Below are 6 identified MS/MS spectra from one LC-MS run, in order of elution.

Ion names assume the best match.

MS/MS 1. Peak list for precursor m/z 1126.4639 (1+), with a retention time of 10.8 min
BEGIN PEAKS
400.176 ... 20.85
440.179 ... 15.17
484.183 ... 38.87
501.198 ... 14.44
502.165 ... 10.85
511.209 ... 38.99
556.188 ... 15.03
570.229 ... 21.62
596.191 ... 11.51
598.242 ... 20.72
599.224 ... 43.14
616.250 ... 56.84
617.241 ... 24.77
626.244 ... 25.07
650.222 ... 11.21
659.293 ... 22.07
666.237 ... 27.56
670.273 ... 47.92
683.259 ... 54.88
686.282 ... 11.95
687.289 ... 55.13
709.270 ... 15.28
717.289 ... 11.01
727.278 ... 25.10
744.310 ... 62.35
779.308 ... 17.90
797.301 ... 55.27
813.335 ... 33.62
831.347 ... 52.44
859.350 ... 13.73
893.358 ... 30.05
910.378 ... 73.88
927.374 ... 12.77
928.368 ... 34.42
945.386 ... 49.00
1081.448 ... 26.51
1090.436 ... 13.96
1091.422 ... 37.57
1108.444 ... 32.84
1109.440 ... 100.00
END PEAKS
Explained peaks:
  440.179 y4
  511.209 y5
  626.244 y6
  683.259 y7
  797.301 y8
  910.378 y9
  616.250 b6
  687.289 b7
  744.310 b8
  831.347 b9
  945.386 b10
  666.237 y7-NH3
  779.308 y8-H2O
  893.358 y9-NH3
  598.242 b6-H2O
  599.224 b6-NH3
  670.273 b7-NH3
  727.278 b8-NH3
  813.335 b9-H2O
  927.374 b10-H2O
  928.368 b10-NH3
  659.293 a7
  1108.444 p-H2O
  1109.440 p-NH3
  400.176 int INGD
Best match: SEINGDAGSNY - near certain
Error: -0.7 ppm | Bonds covered: 9 of 10 | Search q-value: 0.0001 | From protein: Receptor-type tyrosine-protein phosphatase C (PTPRC, P08575) | Measured neutral mass: 1125.457 Da

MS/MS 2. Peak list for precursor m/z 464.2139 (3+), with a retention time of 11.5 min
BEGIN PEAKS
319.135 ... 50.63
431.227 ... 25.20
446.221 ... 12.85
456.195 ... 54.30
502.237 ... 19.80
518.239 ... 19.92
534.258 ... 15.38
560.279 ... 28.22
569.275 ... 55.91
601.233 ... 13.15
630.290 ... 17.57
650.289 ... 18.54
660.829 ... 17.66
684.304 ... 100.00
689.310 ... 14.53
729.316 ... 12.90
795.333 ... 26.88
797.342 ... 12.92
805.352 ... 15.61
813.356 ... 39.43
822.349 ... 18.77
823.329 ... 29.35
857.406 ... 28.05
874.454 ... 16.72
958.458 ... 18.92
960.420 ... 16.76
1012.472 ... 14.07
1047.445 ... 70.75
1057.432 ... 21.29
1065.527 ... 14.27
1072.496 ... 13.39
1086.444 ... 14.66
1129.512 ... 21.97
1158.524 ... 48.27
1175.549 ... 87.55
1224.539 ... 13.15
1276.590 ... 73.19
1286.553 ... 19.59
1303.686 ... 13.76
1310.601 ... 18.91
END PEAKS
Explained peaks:
  319.135 y2
  456.195 y3
  569.275 y4
  684.304 y5
  813.356 y6
  960.420 y7
  1047.445 y8
  1175.549 y9
  1276.590 y10
  431.227 b4
  822.349 b7
  1072.496 b9
  795.333 y6-H2O
  1158.524 y9-NH3
  630.290 y10-NH3²⁺
  560.279 b5-H2O
  689.310 b6-H2O
  805.352 b7-NH3
Best match: NTKSFEDIHHY - near certain
Error: -8.2 ppm | Bonds covered: 9 of 10 | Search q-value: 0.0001 | From protein: GTPase KRas (KRAS, P01116) | Measured neutral mass: 1389.620 Da

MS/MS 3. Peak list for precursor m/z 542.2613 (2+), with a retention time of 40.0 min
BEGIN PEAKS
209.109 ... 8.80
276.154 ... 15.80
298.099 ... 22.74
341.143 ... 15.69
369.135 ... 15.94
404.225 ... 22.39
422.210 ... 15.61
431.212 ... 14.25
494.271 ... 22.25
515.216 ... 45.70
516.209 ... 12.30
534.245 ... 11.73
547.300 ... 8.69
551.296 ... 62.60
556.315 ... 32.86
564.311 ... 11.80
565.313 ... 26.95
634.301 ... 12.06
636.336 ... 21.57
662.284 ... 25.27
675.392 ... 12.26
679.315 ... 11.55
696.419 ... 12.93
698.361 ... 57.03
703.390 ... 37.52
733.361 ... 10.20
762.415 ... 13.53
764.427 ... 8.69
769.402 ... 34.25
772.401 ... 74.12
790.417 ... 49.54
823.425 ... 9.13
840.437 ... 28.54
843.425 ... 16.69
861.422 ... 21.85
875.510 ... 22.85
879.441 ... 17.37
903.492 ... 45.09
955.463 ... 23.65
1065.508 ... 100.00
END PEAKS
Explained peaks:
  404.225 y3
  551.296 y4
  276.154 y4²⁺
  698.361 y5
  769.402 y6
  840.437 y7
  955.463 y8
  879.441 b8
  823.425 y7-NH3
  298.099 b3-NH3
  369.135 b4-NH3
  515.216 b5-H2O
  516.209 b5-NH3
  662.284 b6-H2O
  861.422 b8-H2O
  431.212 b8-H2O²⁺
  494.271 int AFFK
Best match: QDAAFFKAW - near certain
Error: -9.7 ppm | Bonds covered: 7 of 8 | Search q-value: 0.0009 | From protein: Interferon regulatory factor 9 (IRF9, Q00978) | Measured neutral mass: 1082.508 Da

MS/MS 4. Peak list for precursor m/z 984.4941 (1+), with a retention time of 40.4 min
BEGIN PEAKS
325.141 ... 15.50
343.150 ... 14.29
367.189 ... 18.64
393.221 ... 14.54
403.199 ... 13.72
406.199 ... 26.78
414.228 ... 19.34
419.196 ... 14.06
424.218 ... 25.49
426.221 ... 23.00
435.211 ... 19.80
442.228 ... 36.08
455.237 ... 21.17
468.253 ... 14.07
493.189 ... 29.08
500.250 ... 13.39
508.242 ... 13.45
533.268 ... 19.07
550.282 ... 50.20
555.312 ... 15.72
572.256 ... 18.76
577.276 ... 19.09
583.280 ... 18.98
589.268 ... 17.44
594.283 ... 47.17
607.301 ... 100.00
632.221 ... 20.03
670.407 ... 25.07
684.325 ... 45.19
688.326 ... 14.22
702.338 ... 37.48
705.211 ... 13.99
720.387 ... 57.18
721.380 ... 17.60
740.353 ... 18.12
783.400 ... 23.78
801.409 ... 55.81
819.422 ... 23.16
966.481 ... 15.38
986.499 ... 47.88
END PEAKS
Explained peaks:
  550.282 y5
  607.301 y6
  720.387 y7
  435.211 b4
  819.422 b8
  702.338 b7-H2O
  801.409 b8-H2O
  966.481 p-H2O
  721.380 y7 iso1
Best match: TYIGPSTVF - near certain
Error: -9.7 ppm | Bonds covered: 4 of 8 | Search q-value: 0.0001 | From protein: Protein HIRA (HIRA, P54198) | Measured neutral mass: 983.487 Da

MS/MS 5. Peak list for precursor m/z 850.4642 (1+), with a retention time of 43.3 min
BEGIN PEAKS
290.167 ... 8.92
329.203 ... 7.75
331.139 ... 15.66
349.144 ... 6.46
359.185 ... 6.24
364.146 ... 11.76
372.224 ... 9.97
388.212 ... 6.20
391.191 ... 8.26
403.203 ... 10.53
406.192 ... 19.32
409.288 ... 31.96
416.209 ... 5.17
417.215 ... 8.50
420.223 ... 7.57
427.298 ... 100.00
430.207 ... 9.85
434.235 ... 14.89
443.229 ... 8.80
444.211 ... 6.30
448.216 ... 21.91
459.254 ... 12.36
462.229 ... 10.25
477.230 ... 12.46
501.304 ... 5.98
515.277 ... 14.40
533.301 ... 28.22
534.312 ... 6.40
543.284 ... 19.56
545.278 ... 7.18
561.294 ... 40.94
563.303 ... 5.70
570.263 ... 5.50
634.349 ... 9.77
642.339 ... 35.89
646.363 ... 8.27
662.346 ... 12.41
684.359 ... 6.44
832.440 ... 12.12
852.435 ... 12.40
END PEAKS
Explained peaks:
  290.167 y3
  646.363 y7
  391.191 b4
  448.216 b5
  561.294 b6
  662.346 b7
  430.207 b5-H2O
  543.284 b6-H2O
  420.223 a5
  533.301 a6
  634.349 a7
  832.440 p-H2O
  359.185 int SGIT
  534.312 a6 iso1
Best match: GFVSGITGI - very likely
Error: -3.2 ppm | Bonds covered: 5 of 8 | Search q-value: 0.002 | From protein: Intermembrane lipid transfer protein VPS13A (VPS13A, Q96RL7) | Measured neutral mass: 849.457 Da

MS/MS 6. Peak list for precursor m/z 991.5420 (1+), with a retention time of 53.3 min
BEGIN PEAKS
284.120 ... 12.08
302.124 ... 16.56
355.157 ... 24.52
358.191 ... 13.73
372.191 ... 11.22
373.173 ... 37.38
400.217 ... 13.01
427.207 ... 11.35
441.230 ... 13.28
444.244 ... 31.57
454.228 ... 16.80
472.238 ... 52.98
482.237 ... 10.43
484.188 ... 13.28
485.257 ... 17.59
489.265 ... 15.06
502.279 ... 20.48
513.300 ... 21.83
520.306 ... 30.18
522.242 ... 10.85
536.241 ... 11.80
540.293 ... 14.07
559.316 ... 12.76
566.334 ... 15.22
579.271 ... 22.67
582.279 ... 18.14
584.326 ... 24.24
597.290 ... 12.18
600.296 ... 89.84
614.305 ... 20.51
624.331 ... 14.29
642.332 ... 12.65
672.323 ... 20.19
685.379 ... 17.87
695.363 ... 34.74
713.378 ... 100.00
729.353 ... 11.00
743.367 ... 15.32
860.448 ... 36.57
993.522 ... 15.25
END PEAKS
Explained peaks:
  520.306 y4
  373.173 b4
  472.238 b5
  600.296 b6
  713.378 b7
  860.448 b8
  355.157 b4-H2O
  454.228 b5-H2O
  582.279 b6-H2O
  695.363 b7-H2O
  444.244 a5
  685.379 a7
  400.217 int TAVQ
Best match: AETAVQLFI - near certain
Error: -3.9 ppm | Bonds covered: 5 of 8 | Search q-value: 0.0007 | From protein: Eukaryotic peptide chain release factor subunit 1 (ETF1, P62495) | Measured neutral mass: 990.535 Da

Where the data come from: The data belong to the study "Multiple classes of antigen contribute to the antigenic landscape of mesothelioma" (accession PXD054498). Sample species: Homo sapiens. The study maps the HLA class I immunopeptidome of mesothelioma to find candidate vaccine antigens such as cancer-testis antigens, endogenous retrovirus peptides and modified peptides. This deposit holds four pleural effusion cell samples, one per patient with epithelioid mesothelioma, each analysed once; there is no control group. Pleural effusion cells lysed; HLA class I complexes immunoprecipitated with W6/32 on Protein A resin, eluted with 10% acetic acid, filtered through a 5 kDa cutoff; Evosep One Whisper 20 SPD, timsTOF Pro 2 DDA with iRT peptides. Sample conditions: material: pleural effusion cells; clinical group: epithelioid malignant pleural mesothelioma; extract: HLA class I peptides (W6/32 immunoprecipitation). No protease step here; the peptides were measured undigested. Note that the instrument was Bruker Daltonics timsTOF series.